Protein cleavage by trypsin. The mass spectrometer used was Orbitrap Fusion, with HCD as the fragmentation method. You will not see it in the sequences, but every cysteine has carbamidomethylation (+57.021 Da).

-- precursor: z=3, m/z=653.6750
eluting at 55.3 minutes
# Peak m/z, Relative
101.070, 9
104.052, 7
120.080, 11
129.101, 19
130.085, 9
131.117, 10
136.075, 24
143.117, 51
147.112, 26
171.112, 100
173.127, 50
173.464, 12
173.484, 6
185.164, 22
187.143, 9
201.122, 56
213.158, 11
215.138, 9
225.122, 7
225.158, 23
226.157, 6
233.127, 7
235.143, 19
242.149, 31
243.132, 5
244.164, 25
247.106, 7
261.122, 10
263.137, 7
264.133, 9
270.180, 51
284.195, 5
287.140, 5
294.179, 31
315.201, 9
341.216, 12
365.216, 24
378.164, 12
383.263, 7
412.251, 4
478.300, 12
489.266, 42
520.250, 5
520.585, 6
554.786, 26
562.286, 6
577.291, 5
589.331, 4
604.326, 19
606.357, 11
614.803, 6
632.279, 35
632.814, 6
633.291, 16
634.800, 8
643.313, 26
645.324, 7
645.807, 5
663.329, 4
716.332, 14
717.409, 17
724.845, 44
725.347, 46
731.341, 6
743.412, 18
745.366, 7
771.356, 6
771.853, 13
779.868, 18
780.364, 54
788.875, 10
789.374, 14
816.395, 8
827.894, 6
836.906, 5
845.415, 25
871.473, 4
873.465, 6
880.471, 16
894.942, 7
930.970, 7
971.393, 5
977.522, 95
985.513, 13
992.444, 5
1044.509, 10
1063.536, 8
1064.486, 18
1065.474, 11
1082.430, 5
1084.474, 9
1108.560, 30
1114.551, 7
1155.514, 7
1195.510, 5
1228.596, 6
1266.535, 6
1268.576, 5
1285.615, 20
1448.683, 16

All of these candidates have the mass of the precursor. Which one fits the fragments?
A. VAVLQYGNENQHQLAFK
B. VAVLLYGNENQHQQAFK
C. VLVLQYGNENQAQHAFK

It's A: VAVLQYGNENQHQLAFK. Matched b and y ion counts: 21 for A, 9 for B and 4 for C.

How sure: 99%
Marked peaks: 171.112 -> b2, 780.364 -> y13-NH3^2, 270.180 -> b3, 143.117 -> a2, 725.347 -> y12^2 M+1, 724.845 -> y12^2, 294.179 -> y2, 242.149 -> int LQ, 147.112 -> y1, 643.313 -> y11^2, 845.415 -> y14^2, 136.075 -> imm. Y, 365.216 -> y3, 185.164 -> int VL-CO, 1285.615 -> y11, 129.101 -> y1-H2O, 743.412 -> y6, 779.868 -> y13-H2O^2, 1448.683 -> y12, 716.332 -> y12-NH3^2, 789.374 -> y13^2 M+1, 985.513 -> y8, 341.216 -> int VLQ, 478.300 -> y4, 213.158 -> int VL, 120.080 -> imm. F, 606.357 -> y5, 788.875 -> y13^2, 130.085 -> y1-NH3, 101.070 -> imm. Q, 634.800 -> y11-NH3^2, 1114.551 -> y9, 894.942 -> y15^2, 383.263 -> b4, 614.803 -> y10^2, 1228.596 -> y10, 284.195 -> int AVL, 836.906 -> y14-NH3^2, 589.331 -> y5-NH3, 412.251 -> int AVLQ, 871.473 -> y7